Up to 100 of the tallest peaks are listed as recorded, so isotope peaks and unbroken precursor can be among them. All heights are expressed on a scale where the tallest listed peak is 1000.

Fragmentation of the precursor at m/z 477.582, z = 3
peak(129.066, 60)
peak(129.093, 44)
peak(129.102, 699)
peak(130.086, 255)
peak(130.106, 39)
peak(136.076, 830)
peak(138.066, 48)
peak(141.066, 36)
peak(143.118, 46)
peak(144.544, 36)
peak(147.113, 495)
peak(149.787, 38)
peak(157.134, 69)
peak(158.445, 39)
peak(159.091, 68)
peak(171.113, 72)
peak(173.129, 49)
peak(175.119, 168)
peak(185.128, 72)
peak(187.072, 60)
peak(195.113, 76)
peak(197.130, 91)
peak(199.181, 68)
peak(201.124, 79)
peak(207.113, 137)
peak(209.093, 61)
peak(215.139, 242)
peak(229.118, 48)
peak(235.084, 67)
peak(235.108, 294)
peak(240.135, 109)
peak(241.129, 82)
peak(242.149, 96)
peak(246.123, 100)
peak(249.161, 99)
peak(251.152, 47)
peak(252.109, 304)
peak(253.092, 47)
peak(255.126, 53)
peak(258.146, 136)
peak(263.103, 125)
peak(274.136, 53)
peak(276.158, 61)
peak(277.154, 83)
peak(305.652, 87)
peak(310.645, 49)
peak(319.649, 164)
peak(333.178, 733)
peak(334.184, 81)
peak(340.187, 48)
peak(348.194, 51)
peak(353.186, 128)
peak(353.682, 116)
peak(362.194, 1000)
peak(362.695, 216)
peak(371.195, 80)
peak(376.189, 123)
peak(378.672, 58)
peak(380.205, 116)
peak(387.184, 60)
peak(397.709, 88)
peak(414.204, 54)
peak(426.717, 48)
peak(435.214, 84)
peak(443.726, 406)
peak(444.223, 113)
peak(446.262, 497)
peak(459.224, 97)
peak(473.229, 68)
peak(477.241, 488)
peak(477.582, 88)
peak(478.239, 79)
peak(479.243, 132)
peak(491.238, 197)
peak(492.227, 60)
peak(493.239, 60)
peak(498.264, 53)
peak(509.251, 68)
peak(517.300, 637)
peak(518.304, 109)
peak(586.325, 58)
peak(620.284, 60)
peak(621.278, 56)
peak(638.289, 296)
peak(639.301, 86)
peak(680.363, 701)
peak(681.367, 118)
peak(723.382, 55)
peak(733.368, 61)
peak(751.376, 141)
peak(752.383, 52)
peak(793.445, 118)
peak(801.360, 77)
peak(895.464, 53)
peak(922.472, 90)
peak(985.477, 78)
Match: HNKEEIYAIGEK (confident, 99%)
Modified residues: none | Elemental formula: C63H99N17O21 | Monoisotopic mass: 1429.7201 Da | Explained intensity: 68% | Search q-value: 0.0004 | Order not shown by the fragments: H1-N2
Ion assignments: 147.11 y1, 276.16 y2, 333.18 y3, 446.26 y4, 517.30 y5, 680.36 y6, 793.45 y7, 252.11 b2, 380.21 b3, 509.25 b4, 255.13 b4^2, 638.29 b5, 319.65 b5^2, 751.38 b6, 376.19 b6^2, 985.48 b8, 493.24 b8^2, 129.10 y1-18, 130.09 y1-17, 258.15 y2-18, 235.08 b2-17, 362.19 b3-18, 491.24 b4-18, 492.23 b4-17, 246.12 b4-18^2, 620.28 b5-18, 310.65 b5-18^2, 733.37 b6-18, 723.38 a6, 477.58 prec^3, 143.12 internal-IG-28, 157.13 internal-AI-28, 171.11 internal-IG, 185.13 internal-AI, 187.07 internal-GE, 207.11 internal-YA-28, 235.11 internal-YA, 242.15 internal-AIG, 249.16 internal-IY-28, 277.15 internal-IY, 348.19 internal-IYA, 371.20 internal-AIGE, 136.08 immonium Y, 130.11 y1-18+i, 334.18 y3+i, 518.30 y5+i, 681.37 y6+i, 752.38 b6+i

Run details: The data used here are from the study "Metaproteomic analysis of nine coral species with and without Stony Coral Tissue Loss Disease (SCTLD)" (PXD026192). Sample details: organism: Pseudodiploria strigosa; material: coral nubbin (tissue with skeleton). Digestion: trypsin. For these measurements the instrument was Orbitrap Fusion Lumos.